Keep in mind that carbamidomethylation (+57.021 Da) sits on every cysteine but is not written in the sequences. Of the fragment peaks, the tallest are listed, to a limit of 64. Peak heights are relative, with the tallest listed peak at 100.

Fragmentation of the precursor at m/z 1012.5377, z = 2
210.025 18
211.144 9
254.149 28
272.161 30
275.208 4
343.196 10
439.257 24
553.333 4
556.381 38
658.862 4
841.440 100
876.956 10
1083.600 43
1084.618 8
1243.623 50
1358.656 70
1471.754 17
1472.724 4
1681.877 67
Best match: ISAAPLIDCPACQAPALKK
ID confidence: high, 90%
Molecular formula: C88H150N24O26S2
Calculated mass: 2023.0595 Da
Intensity explained: 94%
Cleavages seen: 8 of 18
Assignments:
- 841.44: y15++
- 1358.66: y12+
- 1681.88: y15+
- 1243.62: y11+
- 1083.60: y10+
- 556.38: y5+
- 272.16: b3+
- 254.15: b3-H2O+
- 439.26: int. PLID
- 1471.75: y13+
- 343.20: b4+
- 876.96: y16++
- 211.14: int. PL
- 553.33: b6+
- 275.21: y2+

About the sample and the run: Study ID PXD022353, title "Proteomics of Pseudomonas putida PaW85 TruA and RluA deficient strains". Sample organism: Pseudomonas putida KT2440. The digesting enzyme was trypsin. Acquired on LTQ Orbitrap XL.